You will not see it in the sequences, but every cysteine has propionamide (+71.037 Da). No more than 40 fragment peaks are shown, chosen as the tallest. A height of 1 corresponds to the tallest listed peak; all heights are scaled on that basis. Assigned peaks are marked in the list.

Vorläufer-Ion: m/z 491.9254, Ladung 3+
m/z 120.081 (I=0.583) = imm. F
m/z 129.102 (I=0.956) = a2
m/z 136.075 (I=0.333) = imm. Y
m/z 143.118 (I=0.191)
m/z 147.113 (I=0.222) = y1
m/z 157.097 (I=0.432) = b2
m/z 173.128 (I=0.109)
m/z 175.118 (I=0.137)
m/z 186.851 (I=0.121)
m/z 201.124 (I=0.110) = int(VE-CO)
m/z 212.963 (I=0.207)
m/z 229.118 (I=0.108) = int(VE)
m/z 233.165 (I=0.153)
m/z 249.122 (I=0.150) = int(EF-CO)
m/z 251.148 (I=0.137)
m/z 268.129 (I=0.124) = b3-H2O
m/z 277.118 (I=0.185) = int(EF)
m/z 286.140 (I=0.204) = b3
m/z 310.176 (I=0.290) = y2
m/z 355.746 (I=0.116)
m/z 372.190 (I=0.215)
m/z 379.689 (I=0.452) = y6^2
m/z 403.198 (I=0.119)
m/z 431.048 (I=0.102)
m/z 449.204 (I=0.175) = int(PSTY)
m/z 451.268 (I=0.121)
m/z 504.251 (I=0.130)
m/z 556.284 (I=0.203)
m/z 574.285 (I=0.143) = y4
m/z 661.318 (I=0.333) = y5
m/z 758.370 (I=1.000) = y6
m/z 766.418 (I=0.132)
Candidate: GVEFLAVPSTYYK [almost certain, 99%]
Modified residues: none
Calculated mass: 1472.7551 Da
Explained intensity: 73%
Bond coverage: 7 of 12
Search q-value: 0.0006
Species: Bos taurus
Precursor neutral mass: 1472.754 Da
Residues whose order the peaks leave open: G1-V2, F4-V7, T10-Y11

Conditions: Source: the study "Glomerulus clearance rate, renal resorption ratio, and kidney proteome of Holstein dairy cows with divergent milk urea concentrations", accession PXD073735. The sample was obtained from Bos taurus. The sample was digested using trypsin. Instrument used: Q Exactive HF.